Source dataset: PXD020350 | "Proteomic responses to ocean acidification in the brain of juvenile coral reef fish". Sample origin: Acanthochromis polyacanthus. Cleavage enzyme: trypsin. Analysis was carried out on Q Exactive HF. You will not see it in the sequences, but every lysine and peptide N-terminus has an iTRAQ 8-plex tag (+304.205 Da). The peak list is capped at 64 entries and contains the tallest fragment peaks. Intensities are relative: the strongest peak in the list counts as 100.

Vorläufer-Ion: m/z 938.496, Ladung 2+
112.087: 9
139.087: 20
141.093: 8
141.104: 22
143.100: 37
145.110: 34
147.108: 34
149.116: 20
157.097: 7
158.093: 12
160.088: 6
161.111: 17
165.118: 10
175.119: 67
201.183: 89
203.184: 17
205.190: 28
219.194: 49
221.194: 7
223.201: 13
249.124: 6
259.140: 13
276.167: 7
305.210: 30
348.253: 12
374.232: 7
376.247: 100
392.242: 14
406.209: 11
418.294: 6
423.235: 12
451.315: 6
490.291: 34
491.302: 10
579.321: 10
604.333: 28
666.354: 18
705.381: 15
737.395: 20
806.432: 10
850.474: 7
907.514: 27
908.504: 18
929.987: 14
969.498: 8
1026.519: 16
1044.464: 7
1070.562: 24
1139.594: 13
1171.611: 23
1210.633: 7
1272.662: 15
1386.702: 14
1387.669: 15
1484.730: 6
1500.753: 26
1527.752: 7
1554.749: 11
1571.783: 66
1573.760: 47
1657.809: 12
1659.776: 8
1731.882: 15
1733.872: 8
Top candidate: ANNTTYGLASGVFTR [high, 99%]
Modifications: only the fixed ones
Calculated monoisotopic mass: 1874.9793 Da
Explained intensity: 48%
Peak annotations:
mz,ion
175.119,y1
276.167,y2
423.235,y3
579.321,y5
666.354,y6
737.395,y7
850.474,y8
907.514,y9
1070.562,y10
1171.611,y11
1272.662,y12
1386.702,y13
1500.753,y14
376.247,b1
490.291,b2
604.333,b3
705.381,b4
806.432,b5
969.498,b6
1026.519,b7
1139.594,b8
1210.633,b9
158.093,y1-NH3
259.140,y2-NH3
406.209,y3-NH3
348.253,a1
929.987,parent-NH3^2
157.097,internal GV
249.124,internal FT
112.087,imm(R-NH3)
305.210,tag ion